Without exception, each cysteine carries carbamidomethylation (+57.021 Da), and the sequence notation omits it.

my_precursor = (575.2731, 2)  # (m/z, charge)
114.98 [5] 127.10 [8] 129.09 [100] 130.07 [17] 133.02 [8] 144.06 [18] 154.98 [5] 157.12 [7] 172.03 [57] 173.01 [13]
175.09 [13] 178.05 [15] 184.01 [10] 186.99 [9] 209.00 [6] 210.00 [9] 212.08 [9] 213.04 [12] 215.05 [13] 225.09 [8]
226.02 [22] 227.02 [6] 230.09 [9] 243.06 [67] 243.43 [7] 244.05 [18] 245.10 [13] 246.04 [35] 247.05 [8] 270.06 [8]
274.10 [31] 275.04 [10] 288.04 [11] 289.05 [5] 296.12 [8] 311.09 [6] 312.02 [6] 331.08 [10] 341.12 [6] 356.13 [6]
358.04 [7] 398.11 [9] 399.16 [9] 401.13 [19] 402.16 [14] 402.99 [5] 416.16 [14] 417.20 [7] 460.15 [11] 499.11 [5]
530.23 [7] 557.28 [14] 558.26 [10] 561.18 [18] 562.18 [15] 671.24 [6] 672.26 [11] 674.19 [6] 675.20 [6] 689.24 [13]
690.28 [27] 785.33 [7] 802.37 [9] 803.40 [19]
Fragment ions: 175.09 y1 +R, 561.18 y5, 186.99 b2 +EG, 274.10 b3 +S, 803.40 b8, 157.12 y1-H2O, 785.33 b8-H2O, 246.04 a3, 460.15 b5 or y4, 672.26 b7-H2O or y6-H2O, 690.28 b7 or y6
Likeliest peptide: EGSADETLATR, probability 99%
Modified residues: none | Calculated mass: 1148.5309 Da | Cleavages seen: 5 of 10 | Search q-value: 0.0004

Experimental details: enzyme=trypsin. Dissociation method: HCD. Fragment tolerance: 0.5 m/z.